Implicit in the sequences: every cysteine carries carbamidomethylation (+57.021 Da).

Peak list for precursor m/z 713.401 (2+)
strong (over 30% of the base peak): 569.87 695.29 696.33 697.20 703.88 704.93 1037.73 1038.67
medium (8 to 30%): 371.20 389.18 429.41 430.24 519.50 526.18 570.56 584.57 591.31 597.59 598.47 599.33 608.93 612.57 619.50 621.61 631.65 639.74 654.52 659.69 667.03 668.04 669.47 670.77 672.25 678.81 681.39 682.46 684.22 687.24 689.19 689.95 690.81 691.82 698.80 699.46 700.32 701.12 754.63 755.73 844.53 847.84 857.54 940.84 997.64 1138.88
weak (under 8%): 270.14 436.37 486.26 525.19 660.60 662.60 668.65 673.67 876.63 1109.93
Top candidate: TSVTPGEPQVLLGK
ID confidence: 0.99
Alternatives: none in contention
Mods: none
Molecular formula: C63H108N16O21
Bond coverage: 7 of 13
Protein: Kinesin-like protein KIF21B (Kif21b, Q9QXL1)
Residues: 31-44
Observed mass: 1424.787 Da
Labelled peaks: 270.14 b3-18 | 371.20 b4-18 | 389.18 b4 | 430.24 y4 | 486.26 b5 | 519.50 y10(2+) | 525.19 b6-18 | 569.87 y11(2+) | 619.50 y12(2+) | 672.25 b7 | 754.63 y7 | 755.73 y7 13C | 940.84 y9 | 1037.73 y10 | 1038.67 y10 13C | 1109.93 b11 | 1138.88 y11

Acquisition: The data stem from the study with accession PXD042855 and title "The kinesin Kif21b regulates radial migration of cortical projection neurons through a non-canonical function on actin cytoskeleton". The sample comes from Mus musculus. Sample details: material: brain cortex; time: embryonic day 18. Digestion enzyme: trypsin. Mass spectrometer: Orbitrap Exploris 480. Fragmentation method: CID. Fragments were measured at unit resolution, so match them within 0.5 m/z.